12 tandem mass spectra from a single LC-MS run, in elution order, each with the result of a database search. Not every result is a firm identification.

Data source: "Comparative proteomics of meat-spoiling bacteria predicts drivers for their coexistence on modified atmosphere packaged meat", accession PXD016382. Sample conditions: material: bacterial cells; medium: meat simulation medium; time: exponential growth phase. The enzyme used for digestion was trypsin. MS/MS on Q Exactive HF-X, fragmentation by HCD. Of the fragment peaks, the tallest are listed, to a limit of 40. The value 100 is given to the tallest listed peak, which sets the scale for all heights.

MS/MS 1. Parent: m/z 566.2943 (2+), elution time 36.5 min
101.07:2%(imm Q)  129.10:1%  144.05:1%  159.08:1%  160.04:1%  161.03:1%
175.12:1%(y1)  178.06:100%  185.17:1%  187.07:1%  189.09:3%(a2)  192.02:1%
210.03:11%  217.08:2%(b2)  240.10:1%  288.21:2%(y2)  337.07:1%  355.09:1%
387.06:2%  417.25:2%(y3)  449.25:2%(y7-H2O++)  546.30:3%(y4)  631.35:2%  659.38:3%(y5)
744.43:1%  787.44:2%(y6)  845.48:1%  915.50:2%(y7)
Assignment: SEQQLEELR
Est. probability: 0.90
Monoisotopic mass: 1130.5568 Da | Measured neutral mass: 1130.574 Da | Order not shown by the fragments: S1-E2

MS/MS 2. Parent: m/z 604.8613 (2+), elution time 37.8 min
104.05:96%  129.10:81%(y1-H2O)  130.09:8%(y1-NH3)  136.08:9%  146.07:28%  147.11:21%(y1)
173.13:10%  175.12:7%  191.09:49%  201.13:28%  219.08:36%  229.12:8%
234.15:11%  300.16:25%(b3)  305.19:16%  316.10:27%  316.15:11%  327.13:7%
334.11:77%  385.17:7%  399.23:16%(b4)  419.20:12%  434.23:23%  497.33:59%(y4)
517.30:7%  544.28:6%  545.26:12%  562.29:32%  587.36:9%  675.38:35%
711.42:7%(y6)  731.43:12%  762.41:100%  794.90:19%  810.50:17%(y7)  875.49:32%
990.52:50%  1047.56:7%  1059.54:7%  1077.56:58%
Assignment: ADLVVVDPPRK
Est. probability: 0.90
Monoisotopic mass: 1207.6925 Da | Measured neutral mass: 1207.708 Da | Order not shown by the fragments: A1-L3, V6-D7, P8-R10
Likely interfering peptide: MSDLSIQEASK (2+), giving b2 at 219.08 | y2 at 234.15 | y3 at 305.19 | b3 at 334.11 | y4 at 434.23 | y5 at 562.29 | y6 at 675.38 | y7 at 762.41 | y8 at 875.49 | y9 at 990.52 | y10 at 1077.56

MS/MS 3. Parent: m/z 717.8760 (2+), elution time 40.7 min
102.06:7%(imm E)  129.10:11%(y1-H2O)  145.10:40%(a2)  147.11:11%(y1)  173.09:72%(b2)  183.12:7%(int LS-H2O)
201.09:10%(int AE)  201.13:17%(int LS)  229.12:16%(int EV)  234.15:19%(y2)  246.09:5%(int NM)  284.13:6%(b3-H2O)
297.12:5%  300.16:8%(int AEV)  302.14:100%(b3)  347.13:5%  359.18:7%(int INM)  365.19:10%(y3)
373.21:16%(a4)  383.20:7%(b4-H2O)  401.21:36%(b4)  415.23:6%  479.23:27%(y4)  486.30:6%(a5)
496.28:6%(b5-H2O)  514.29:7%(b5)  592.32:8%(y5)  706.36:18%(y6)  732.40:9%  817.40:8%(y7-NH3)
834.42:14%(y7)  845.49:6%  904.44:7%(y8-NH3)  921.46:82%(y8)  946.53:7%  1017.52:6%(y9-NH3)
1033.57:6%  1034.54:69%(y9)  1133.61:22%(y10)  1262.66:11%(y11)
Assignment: TAEVLSQNINMSK
Est. probability: 0.99
Monoisotopic mass: 1433.7184 Da | Measured neutral mass: 1433.737 Da | Order not shown by the fragments: T1-A2

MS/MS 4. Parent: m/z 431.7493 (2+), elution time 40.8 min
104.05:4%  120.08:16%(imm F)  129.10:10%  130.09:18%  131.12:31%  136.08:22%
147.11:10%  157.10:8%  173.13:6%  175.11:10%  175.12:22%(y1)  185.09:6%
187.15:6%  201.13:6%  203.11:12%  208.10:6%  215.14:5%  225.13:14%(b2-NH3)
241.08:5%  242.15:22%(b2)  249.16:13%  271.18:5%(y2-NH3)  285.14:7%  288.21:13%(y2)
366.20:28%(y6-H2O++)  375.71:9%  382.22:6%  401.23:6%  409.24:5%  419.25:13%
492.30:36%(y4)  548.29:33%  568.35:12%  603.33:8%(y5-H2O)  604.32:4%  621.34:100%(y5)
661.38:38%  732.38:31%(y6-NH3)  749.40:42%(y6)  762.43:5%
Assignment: IQEGFLR
Est. probability: 0.99
Monoisotopic mass: 861.4709 Da | Measured neutral mass: 861.484 Da | Order not shown by the fragments: G4-F5
Likely interfering peptide: TTIEIMR (2+), giving b2 at 203.11 | y3 at 419.25 | y4 at 548.29 | y5 at 661.38 | y6 at 762.43

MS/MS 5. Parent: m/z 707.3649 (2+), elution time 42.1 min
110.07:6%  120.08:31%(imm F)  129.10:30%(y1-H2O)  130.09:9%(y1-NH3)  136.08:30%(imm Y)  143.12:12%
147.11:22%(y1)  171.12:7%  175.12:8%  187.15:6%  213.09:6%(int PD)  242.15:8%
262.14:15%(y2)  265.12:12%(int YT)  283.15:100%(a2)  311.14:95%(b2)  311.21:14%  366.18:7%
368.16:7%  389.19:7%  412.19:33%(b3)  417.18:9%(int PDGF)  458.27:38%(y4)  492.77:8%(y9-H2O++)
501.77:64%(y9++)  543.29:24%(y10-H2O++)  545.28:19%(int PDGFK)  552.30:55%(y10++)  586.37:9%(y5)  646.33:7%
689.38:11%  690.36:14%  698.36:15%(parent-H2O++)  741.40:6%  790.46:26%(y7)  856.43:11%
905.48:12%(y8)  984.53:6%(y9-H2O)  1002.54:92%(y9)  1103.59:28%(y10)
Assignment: FYTPDGFKPVDK
Est. probability: 0.99
Monoisotopic mass: 1412.6976 Da | Measured neutral mass: 1412.715 Da | Order not shown by the fragments: F1-Y2, G6-F7, P9-V10

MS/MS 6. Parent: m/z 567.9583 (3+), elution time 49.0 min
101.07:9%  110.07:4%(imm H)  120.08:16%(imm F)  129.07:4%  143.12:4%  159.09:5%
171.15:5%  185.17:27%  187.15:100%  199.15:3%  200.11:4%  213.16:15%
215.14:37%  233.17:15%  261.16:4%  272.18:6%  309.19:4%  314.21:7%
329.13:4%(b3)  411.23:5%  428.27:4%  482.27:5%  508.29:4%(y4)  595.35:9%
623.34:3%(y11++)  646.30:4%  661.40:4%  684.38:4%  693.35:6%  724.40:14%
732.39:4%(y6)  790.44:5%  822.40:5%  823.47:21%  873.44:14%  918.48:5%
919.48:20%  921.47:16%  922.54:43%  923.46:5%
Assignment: C[+57.0215]PAQITEGLSHFVSR
Est. probability: 0.90
Monoisotopic mass: 1700.8304 Da | Measured neutral mass: 1700.853 Da | Order not shown by the fragments: C1-A3, I5-L9, S10-H11, F12-R15

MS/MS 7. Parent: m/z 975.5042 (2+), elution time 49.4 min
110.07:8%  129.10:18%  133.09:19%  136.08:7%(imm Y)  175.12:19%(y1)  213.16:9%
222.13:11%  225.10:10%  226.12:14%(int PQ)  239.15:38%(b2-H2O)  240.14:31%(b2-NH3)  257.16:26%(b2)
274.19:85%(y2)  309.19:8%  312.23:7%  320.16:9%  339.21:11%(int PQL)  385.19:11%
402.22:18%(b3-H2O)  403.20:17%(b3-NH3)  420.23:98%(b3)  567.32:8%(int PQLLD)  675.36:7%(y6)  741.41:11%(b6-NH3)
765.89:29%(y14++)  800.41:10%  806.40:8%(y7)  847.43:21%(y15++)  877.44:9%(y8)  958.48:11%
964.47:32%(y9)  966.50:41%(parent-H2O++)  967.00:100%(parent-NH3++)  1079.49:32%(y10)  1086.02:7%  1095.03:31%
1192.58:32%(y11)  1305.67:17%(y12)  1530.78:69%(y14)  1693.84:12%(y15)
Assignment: QKYPQLLDSAMNATDVR
Est. probability: 0.99
Monoisotopic mass: 1948.9677 Da | Measured neutral mass: 1948.994 Da | Order not shown by the fragments: Q1-K2, P4-Q5, N12-D15

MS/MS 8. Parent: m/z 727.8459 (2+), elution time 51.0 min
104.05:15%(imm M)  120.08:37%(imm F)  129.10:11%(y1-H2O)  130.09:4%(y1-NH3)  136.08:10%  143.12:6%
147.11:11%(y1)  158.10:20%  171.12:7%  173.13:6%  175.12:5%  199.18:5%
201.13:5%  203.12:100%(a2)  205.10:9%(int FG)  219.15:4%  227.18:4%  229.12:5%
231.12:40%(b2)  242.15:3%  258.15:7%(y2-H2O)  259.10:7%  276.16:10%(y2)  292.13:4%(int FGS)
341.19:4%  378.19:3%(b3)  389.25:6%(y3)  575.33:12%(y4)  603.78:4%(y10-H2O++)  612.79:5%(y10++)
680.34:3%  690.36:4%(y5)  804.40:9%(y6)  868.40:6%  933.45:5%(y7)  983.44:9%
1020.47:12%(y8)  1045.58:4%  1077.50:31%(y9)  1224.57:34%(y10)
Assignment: MVFGSENDWIEK
Est. probability: 0.99
Monoisotopic mass: 1453.6548 Da | Measured neutral mass: 1453.677 Da | Order not shown by the fragments: M1-V2

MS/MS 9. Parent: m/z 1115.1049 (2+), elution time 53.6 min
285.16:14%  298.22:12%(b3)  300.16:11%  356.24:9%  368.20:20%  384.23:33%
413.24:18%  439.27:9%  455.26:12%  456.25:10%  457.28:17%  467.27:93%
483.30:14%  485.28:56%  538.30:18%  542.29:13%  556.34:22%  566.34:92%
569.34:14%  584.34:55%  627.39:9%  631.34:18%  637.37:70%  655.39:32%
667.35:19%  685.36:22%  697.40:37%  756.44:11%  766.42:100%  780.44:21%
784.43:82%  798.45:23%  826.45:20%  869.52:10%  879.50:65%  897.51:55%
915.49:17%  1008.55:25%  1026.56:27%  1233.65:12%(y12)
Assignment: AILVGAQAANSPVMIQTSMGAAK
Est. probability: 0.60
Not ruled out: other (0.40)
Measured neutral mass: 2228.195 Da

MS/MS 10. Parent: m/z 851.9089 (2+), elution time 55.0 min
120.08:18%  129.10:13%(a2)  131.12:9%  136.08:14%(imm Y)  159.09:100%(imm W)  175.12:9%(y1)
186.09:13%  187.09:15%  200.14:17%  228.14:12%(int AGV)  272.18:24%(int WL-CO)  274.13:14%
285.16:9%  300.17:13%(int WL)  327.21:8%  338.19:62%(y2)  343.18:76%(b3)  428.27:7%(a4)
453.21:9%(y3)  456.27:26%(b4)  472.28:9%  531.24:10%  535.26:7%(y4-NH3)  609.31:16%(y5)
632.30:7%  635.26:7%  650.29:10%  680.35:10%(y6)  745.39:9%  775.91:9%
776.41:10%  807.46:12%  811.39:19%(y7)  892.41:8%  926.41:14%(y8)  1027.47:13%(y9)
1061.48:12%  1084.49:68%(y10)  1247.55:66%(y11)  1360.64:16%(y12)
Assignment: GVWLYGTDMAGVDYR
Est. probability: 0.99
Monoisotopic mass: 1701.7821 Da | Measured neutral mass: 1701.803 Da | Order not shown by the fragments: G1-W3, G11-V12

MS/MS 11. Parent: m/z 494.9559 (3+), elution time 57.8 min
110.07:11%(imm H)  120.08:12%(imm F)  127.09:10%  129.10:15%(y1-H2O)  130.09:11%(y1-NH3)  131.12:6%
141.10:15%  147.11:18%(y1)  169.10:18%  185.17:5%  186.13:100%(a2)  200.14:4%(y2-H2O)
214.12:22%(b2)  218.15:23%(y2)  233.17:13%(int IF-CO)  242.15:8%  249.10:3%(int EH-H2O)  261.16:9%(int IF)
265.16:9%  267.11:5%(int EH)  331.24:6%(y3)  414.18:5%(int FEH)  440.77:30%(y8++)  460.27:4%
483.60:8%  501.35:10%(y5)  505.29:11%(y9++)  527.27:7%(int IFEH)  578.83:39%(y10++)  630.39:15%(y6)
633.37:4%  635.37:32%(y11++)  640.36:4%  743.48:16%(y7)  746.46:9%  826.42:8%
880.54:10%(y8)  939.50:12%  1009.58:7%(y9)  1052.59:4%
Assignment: NVIFEHLEGLIAK
Est. probability: 0.99
Monoisotopic mass: 1481.8242 Da | Measured neutral mass: 1481.846 Da | Order not shown by the fragments: N1-V2, G9-L10

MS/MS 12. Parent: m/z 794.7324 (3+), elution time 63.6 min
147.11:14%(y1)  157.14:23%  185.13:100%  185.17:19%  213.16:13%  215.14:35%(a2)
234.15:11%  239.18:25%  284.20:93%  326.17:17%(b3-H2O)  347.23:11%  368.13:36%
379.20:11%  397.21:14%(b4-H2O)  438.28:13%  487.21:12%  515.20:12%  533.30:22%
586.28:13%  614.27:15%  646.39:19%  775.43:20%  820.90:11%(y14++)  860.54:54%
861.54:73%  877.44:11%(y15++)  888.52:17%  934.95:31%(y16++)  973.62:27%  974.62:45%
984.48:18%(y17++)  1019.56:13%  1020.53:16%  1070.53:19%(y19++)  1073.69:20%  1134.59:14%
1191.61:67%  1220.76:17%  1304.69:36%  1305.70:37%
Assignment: EITAVDLMNATFDRIEATEDK
Est. probability: 0.90
Monoisotopic mass: 2381.1421 Da | Measured neutral mass: 2381.175 Da | Order not shown by the fragments: E1-I2, T3-A4, M8-D20
Likely interfering peptide: IAVLGDMLELGELSK (2+), giving b2 at 185.13 | y2 at 234.15 | b3 at 284.20 | y3 at 347.23 | y5 at 533.30 | y6 at 646.39 | y7 at 775.43 | y8 at 888.52 | y9 at 1019.56 | y10 at 1134.59 | y11 at 1191.61 | y12 at 1304.69